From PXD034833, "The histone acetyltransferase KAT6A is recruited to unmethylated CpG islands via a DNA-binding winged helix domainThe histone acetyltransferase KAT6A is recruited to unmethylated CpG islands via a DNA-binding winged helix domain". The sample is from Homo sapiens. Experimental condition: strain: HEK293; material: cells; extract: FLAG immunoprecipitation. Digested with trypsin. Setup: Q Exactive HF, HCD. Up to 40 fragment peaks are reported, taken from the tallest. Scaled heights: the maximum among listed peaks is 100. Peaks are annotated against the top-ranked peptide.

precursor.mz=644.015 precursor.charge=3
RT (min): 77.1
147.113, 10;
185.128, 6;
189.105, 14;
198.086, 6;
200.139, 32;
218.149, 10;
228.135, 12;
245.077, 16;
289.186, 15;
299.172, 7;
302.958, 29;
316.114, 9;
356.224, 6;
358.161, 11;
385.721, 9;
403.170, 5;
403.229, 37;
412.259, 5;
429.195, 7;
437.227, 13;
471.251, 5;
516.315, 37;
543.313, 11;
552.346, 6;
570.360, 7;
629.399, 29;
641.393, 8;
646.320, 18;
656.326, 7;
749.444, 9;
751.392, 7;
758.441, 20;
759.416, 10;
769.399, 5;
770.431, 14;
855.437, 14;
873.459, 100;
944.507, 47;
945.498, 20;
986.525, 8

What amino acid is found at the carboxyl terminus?
K (lysine).

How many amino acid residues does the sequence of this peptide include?
18 residues in total.

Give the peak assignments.
147.11 -> y1+, 185.13 -> int. IA, 200.14 -> a2+, 218.15 -> y2+, 228.14 -> b2+, 245.08 -> int. DE, 289.19 -> y3+, 299.17 -> int. INA, 316.11 -> int. ADE, 356.22 -> b3+, 358.16 -> int. DEL, 385.72 -> b7++, 403.23 -> y4+, 429.20 -> int. LADE, 437.23 -> b8++, 516.32 -> y5+, 552.35 -> b5-H2O+, 570.36 -> b5+, 629.40 -> y6+, 641.39 -> b6+, 758.44 -> y7+, 770.43 -> b7+, 855.44 -> b8-H2O+, 873.46 -> b8+, 944.51 -> y9+, 986.53 -> b9+

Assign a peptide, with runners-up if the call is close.
NIKTIAECLADELINAAK
Match confidence: very high